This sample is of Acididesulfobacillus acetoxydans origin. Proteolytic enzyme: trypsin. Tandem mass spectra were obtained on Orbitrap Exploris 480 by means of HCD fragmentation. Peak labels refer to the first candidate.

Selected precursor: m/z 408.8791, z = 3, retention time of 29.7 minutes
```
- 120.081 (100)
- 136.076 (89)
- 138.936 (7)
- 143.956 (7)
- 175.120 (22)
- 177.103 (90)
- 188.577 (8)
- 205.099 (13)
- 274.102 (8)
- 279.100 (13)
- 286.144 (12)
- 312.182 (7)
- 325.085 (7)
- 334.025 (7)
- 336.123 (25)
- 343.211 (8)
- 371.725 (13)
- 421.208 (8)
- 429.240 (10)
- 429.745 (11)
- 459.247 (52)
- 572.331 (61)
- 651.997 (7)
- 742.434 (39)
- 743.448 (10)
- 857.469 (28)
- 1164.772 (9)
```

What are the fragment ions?
- Imm-F, 120.081
- Imm-Y, 136.076
- y1, 175.120
- a2, 177.103
- b2, 205.099
- YD internal, 279.100
- DGL internal, 286.144
- y2, 312.182
- YDG internal, 336.123
- y5(2+), 343.211
- y6(2+), 371.725
- y7(2+), 429.240
- y3, 459.247
- y4, 572.331
- y6, 742.434
- y7, 857.469

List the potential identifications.
GFYDGLIFHR (99%)

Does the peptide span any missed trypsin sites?
Zero missed sites.

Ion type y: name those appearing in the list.
y1, y2, y3, y4, y5, y6 and y7.

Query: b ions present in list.
b2.

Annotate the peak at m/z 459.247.
The annotation at m/z 459.247 is y3, which stands for the last 3 residues (FHR), charge 1+.